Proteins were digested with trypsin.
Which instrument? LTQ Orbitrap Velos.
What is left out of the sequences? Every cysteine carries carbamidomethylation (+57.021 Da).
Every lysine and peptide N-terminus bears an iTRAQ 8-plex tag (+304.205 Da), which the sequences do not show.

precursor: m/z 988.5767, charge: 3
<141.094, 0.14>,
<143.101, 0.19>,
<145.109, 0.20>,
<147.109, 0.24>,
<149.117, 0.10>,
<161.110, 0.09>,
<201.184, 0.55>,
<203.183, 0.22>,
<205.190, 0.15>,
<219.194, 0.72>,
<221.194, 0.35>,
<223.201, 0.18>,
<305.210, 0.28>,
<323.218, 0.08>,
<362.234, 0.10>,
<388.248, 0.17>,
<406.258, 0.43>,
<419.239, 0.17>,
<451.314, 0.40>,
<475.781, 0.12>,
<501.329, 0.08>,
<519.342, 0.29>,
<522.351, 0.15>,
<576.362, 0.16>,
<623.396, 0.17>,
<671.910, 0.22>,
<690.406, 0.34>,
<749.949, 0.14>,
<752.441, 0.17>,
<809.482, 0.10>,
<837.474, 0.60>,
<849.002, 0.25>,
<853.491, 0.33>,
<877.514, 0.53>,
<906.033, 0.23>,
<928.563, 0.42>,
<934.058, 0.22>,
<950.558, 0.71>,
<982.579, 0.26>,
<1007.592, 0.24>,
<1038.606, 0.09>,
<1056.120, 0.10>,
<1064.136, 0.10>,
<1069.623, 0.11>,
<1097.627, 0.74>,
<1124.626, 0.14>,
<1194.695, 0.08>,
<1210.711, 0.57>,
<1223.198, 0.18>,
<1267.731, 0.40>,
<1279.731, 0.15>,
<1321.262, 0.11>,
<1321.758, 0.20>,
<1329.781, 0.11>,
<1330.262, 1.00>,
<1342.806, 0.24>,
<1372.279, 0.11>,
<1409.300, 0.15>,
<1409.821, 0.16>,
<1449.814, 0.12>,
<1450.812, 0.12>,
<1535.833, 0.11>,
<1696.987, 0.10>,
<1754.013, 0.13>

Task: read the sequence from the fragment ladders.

Precursor (3+) at m/z 988.5767: neutral mass 2962.708 Da.

y series, read from the C-terminus, beginning at water plus a proton (19.018):
y1 451.314: +432.296 = K(+304.21)
y2 522.351: +71.037 = A
y3 623.396: +101.045 = T
y4 752.441: +129.045 = E
y5 853.491: +101.050 = T
y7 1342.806: +489.315 = perhaps G + K(+304.21) (order unknown)
y? 1696.987: +354.181 = a gap that this step does not resolve
y? 1754.013: +57.026 = G
From the end of the y ladder to the whole peptide (MH+): 1209.70 = a gap that this step does not resolve

From the N-terminus, the b series, with one proton (1.007) as its origin:
b1 406.258: +405.251 = T with the terminal +304.21
b2 519.342: +113.084 = L/I
b3 576.362: +57.020 = G
b4 690.406: +114.044 = N
b5 837.474: +147.068 = F
b6 950.558: +113.084 = L/I
b7 1097.627: +147.069 = F
b8 1210.711: +113.084 = L/I
b9 1267.731: +57.020 = G

What the steps support is TLGNFLFLG{354.181}{489.315}TETAK; they leave the rest open. I and L are not distinguished.

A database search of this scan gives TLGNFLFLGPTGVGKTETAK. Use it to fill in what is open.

354.181 Da is PTGV, whose residues add up to 354.190.
489.315 Da is GK(itraq8), whose residues add up to 489.322.
The whole peptide comes to 2962.726 Da, against 2962.708 measured.

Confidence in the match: firm, 99%
Peak assignments: 451.314 = y1 | 522.351 = y2 | 623.396 = y3 | 752.441 = y4 | 853.491 = y5 | 1342.806 = y7 | 671.910 = y7++ | 749.949 = y9++ | 1696.987 = y11 | 849.002 = y11++ | 1754.013 = y12 | 877.514 = y12++ | 934.058 = y13++ | 1007.592 = y14++ | 1064.136 = y15++ | 1194.695 = y17++ | 1223.198 = y18++ | 1279.731 = y19++ | 406.258 = b1 | 519.342 = b2 | 576.362 = b3 | 690.406 = b4 | 837.474 = b5 | 950.558 = b6 | 1097.627 = b7 | 1210.711 = b8 | 1267.731 = b9 | 1056.120 = b15++ | 501.329 = b2-H2O | 809.482 = a5 | 1069.623 = a7 | 982.579 = precursor-H2O+++ | 305.210 = intact tag